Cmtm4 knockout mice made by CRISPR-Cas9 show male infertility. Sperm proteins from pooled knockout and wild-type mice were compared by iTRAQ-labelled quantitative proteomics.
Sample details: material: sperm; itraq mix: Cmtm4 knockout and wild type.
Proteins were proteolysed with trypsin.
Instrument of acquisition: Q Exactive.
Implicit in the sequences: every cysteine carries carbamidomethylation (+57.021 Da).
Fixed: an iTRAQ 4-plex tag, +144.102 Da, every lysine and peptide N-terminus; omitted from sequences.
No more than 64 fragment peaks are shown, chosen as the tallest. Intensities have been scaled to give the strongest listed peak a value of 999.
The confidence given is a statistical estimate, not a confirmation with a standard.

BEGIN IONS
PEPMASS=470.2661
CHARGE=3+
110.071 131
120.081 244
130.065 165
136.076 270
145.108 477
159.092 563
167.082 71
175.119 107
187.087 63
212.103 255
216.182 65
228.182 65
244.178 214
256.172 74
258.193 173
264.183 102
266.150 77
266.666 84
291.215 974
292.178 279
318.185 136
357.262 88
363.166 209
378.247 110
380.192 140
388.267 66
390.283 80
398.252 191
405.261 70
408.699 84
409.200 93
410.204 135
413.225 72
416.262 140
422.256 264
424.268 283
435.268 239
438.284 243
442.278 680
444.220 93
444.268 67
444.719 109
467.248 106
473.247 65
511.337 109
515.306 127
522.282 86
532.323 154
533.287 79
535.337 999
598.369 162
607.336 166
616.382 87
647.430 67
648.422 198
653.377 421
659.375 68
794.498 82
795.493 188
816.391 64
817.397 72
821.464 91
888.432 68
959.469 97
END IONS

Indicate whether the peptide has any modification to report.
No modifications to list.

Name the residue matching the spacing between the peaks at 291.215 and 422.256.
The residue mass of methionine (M) is 131.040, which matches the gap of 131.041.

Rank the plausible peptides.
IASLSWGQMK, 0.99

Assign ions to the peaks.
145.108 tag ion | 159.092 immonium W | 258.193 b1 | 291.215 y1 | 388.267 a3 | 398.252 b3-H2O | 416.262 b3 | 422.256 y2 | 511.337 b4-H2O | 533.287 y3-NH3 | 598.369 b5-H2O | 607.336 y4 | 616.382 b5

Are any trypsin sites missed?
There are none.

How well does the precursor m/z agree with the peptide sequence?
The calculated m/z comes out at 470.2669, for an error of -1.6 ppm.

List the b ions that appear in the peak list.
b1, b3 and b5.

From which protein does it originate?
Mth938 domain-containing protein (Aamdc, Q8R0P4), residues 6 to 15.